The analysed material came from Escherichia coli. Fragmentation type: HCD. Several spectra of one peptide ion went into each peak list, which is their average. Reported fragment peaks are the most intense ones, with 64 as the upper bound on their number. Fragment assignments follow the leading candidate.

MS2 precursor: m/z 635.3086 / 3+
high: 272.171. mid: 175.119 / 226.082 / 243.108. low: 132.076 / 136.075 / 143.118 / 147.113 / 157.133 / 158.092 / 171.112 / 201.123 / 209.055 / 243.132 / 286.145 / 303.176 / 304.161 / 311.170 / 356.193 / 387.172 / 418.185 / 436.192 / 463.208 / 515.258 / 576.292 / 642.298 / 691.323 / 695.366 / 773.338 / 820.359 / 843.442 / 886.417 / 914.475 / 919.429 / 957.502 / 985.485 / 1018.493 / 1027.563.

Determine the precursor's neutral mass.
From (m/z − 1.00728) × 3 we get 1902.904 Da.

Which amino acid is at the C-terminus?
Arginine (R).

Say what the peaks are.
m/z 158.092: y1-NH3
m/z 175.119: y1
m/z 226.082: b2-NH3
m/z 243.108: b2
m/z 303.176: y2
m/z 387.172: b6^2
m/z 463.208: y3
m/z 576.292: y4
m/z 642.298: b5
m/z 691.323: y5
m/z 773.338: b6
m/z 820.359: y6
m/z 886.417: b7
m/z 919.429: y7
m/z 957.502: a8
m/z 985.485: b8
m/z 1018.493: y8

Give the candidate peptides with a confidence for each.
{"NQRENMLVVEDIC[+57.0215]QR": "99%"}

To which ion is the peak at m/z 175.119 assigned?
The peak at m/z 175.119 belongs to y1, i.e. the last residue (R), charge 1+.